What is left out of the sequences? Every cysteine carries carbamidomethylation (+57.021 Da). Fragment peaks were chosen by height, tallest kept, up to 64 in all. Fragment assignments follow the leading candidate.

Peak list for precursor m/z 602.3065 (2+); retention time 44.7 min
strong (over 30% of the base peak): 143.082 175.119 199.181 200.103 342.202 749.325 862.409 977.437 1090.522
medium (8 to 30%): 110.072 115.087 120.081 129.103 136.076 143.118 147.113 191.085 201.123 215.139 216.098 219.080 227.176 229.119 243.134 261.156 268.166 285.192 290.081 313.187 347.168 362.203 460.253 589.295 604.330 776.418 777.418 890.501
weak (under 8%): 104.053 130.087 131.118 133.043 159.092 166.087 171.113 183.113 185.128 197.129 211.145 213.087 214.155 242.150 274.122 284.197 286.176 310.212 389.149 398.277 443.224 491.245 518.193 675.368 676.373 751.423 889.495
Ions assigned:
175.119,y1
347.168,y3
460.253,y4
589.295,y5
749.325,y6
862.409,y7
977.437,y8
1090.522,y9
227.176,b2
342.202,b3
443.224,y4-NH3
199.181,a2
143.118,internal-LG-CO
171.113,internal-LG
201.123,internal-LD-CO
215.139,internal-EL-CO
229.119,internal-LD
243.134,internal-EL
274.122,internal-LC
290.081,internal-CE
389.149,internal-DLC
518.193,internal-DLCE
133.043,immonium C(cam)
Peptide matches:
* ILDLCELGDR [firm, 99%]
Modified residues: only the fixed ones
Formula: C50H86N14O18S
Calculated monoisotopic mass: 1202.5965 Da
Mass error: +1.6 ppm
Backbone bonds with an ion: 8 of 9
Neutral mass: 1202.598 Da
Order not fixed by the main ion series: G8-D9
Probable co-eluting peptide: AAGLLTALETNK, 2+, precursor 601.34. Ions: b2 143.082, y1 147.113, b3 200.103, y2 261.156, b4 313.187, y3 362.203, y4 491.245, y5 604.330, y6 675.368, y7 776.418, y8 889.495

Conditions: Sample origin: Macrostomum lignano. Recorded for this sample: strain: DV1; material: tail tissue; extract: deglycosylated. Proteins were digested with trypsin. The spectra come from Q Exactive, and fragmentation was by HCD.